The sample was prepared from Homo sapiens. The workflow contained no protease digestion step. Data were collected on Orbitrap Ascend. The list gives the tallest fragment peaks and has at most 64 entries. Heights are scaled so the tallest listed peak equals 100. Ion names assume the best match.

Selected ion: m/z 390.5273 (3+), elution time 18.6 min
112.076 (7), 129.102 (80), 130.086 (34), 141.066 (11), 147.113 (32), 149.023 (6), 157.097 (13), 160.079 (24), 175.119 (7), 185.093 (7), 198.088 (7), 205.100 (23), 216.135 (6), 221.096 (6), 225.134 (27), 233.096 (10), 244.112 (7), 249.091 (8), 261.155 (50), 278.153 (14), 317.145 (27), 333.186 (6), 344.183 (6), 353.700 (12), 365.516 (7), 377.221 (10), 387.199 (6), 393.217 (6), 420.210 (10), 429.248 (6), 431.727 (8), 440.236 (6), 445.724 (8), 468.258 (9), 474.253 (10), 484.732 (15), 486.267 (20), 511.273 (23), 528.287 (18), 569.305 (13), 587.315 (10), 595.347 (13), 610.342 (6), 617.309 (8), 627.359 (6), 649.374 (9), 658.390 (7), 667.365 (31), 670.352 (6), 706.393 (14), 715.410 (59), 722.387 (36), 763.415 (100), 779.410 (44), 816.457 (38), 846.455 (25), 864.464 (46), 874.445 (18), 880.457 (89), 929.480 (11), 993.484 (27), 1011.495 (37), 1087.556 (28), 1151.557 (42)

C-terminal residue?
Lysine (K)

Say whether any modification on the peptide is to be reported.
Yes. On the peptide: oxidation on M3.

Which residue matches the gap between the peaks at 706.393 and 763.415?
Subtraction gives 57.022, which matches the residue mass of glycine (G) (57.021).

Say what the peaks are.
147.113  y1 +K
278.153  y2 +M
377.221  y3 +V
649.374  y6 +GSK
706.393  y7 +G
353.700  y7²⁺
763.415  y8 +G
864.464  y9 +T
1011.495  y10 +M[+15.9949]
129.102  y1-H2O
130.086  y1-NH3
846.455  y9-H2O
993.484  y10-H2O
141.066  b2-H2O

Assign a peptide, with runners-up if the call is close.
GTM[+15.9949]TGGGSKVMK
Match confidence: 0.99